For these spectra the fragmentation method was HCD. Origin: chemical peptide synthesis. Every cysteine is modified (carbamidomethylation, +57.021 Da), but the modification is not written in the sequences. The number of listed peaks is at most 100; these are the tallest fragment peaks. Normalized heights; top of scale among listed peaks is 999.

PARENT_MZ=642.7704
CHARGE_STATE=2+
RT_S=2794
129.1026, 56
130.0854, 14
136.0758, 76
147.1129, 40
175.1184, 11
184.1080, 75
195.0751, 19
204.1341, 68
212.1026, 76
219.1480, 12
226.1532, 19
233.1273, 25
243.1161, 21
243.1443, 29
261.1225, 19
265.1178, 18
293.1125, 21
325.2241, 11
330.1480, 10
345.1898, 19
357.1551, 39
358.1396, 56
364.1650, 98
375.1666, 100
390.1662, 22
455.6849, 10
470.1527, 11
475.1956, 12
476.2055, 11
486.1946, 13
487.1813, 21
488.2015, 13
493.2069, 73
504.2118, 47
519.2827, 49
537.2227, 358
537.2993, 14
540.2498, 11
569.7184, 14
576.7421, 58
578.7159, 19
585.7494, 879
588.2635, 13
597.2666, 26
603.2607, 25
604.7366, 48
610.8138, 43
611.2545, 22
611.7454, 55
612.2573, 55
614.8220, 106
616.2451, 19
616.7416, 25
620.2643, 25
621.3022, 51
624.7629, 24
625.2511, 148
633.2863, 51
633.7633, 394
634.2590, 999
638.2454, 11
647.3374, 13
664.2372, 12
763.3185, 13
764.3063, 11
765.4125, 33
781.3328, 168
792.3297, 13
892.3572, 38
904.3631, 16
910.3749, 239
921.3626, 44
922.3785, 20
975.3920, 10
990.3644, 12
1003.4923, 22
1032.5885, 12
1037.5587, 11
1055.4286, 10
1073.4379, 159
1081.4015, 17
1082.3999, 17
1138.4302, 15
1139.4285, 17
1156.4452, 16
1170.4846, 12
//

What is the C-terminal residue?
Lysine, K.

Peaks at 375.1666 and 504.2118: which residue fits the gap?
The observed gap, 129.0452, agrees with the residue mass of glutamate (E), 129.0426.

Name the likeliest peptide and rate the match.
NPYECKECGK (0.99)

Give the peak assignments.
y1 = 147.1129, y2 = 204.1341, y3 = 364.1650, y4 = 493.2069, y5 = 621.3022, y6 = 781.3328, y7 = 910.3749, y8 = 1073.4379, y8^2 = 537.2227, y9 = 1170.4846, y9^2 = 585.7494, b2 = 212.1026, b3 = 375.1666, b4 = 504.2118, b5 = 664.2372, b6 = 792.3297, b8 = 1081.4015, b9 = 1138.4302, b9^2 = 569.7184, y1-18 = 129.1026, y1-17 = 130.0854, y4-18 = 475.1956, y6-18 = 763.3185, y6-17 = 764.3063, y7-18 = 892.3572, y8-18 = 1055.4286, y9-18^2 = 576.7421, b2-17 = 195.0751, b3-18 = 357.1551, b3-17 = 358.1396, b4-18 = 486.1946, b4-17 = 487.1813, a2 = 184.1080, p-18^2 = 633.7633, p-17^2 = 634.2590, PY-28 internal = 233.1273, PY internal = 261.1225, YE-28 internal = 265.1178, YE internal = 293.1125, PYE internal = 390.1662, Y immonium = 136.0758, b8 M+1 = 1082.3999, b9 M+1 = 1139.4285